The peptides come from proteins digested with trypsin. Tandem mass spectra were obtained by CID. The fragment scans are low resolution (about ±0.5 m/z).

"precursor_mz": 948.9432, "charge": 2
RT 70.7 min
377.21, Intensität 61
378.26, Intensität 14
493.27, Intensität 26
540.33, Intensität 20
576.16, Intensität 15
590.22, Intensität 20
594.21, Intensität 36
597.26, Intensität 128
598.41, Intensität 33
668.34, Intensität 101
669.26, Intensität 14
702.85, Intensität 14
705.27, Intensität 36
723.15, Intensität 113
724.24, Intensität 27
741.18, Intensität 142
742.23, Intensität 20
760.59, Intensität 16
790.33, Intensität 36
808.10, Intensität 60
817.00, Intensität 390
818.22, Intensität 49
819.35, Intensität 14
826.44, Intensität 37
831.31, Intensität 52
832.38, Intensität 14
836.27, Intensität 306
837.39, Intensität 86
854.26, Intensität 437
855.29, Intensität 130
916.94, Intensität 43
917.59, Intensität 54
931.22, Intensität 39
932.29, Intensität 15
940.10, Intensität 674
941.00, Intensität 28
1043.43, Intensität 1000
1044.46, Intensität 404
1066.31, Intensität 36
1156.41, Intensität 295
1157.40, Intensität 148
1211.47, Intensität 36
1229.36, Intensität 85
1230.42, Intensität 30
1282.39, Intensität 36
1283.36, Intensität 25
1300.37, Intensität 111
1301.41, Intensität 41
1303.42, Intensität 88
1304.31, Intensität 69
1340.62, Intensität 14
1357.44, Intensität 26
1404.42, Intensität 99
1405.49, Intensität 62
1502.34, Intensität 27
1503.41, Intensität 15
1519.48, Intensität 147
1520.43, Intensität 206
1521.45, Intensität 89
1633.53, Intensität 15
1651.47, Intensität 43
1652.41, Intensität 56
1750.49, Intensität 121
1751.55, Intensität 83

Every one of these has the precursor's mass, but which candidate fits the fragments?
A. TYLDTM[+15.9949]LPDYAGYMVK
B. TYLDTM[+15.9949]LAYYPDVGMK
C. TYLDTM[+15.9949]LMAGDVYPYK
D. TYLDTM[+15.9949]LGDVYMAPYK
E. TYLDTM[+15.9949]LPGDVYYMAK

A, namely TYLDTM[+15.9949]LPDYAGYMVK.

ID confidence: 99%
Peak annotations:
mz,ion
377.21,y3
597.26,y5
668.34,y6
831.31,y7
1043.43,y9
1156.41,y10
1303.42,y11
1404.42,y12
1519.48,y13
817.00,y14++
594.21,b5
741.18,b6
854.26,b7
1066.31,b9
1229.36,b10
1300.37,b11
1357.44,b12
1520.43,b13
1651.47,b14
1750.49,b15
576.16,b5-H2O
723.15,b6-H2O
836.27,b7-H2O
1211.47,b10-H2O
1282.39,b11-H2O
1633.53,b14-H2O
940.10,parent-H2O++
378.26,y3 isotope
598.41,y5 isotope
669.26,y6 isotope
724.24,b6-H2O isotope
742.23,b6 isotope
832.38,y7 isotope
837.39,b7-H2O isotope
855.29,b7 isotope
1044.46,y9 isotope
1157.40,y10 isotope
1230.42,b10 isotope
1283.36,b11-H2O isotope
1301.41,b11 isotope
1304.31,y11 isotope
1405.49,y12 isotope
1521.45,b13 isotope
1751.55,b15 isotope